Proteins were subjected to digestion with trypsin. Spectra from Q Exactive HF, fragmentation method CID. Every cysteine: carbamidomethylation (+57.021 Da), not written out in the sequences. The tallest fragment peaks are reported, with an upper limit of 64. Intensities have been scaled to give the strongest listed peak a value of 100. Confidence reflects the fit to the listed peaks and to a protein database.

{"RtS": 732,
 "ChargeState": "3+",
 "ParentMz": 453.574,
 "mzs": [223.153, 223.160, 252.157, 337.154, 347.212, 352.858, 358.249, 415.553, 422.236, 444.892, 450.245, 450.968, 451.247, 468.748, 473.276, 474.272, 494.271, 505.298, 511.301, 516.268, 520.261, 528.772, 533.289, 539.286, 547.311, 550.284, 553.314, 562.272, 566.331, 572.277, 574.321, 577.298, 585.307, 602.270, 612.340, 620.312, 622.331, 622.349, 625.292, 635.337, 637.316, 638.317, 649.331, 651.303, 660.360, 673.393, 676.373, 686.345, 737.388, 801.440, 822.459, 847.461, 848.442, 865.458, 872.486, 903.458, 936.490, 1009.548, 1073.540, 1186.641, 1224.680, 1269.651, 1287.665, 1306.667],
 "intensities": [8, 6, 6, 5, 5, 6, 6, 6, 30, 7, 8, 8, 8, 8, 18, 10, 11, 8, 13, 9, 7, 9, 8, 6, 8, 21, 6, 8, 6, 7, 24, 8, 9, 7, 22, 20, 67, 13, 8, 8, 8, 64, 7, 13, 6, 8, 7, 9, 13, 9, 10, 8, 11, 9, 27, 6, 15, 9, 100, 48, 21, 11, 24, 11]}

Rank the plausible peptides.
ATLHAQVTDM[+15.9949]KK (confidence 99%)

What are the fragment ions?
y3 = 422.236 | int LHAQ = 450.245 | y8(2+) = 468.748 | y4-CH4SO = 473.276 | b5 = 494.271 | y5-CH4SO = 574.321 | y10-NH3(2+) = 585.307 | y5-H2O = 620.312 | b6 = 622.331 | y11-H2O(2+) = 635.337 | y5 = 638.317 | y6-CH4SO = 673.393 | y6 = 737.388 | b8 = 822.459 | y7 = 865.458 | y8-CH4SO = 872.486 | y8 = 936.490 | y9-CH4SO = 1009.548 | y9 = 1073.540 | y10 = 1186.641 | y11-H2O = 1269.651 | y11 = 1287.665

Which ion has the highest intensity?
That's y9 at m/z 1073.540, in other words the last 9 residues (HAQVTDMKK), charge 1+.

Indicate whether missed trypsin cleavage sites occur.
The missed-cleavage count is 1, with no cut after K11.

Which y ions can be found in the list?
y3, y5, y6, y7, y8, y9, y10 and y11.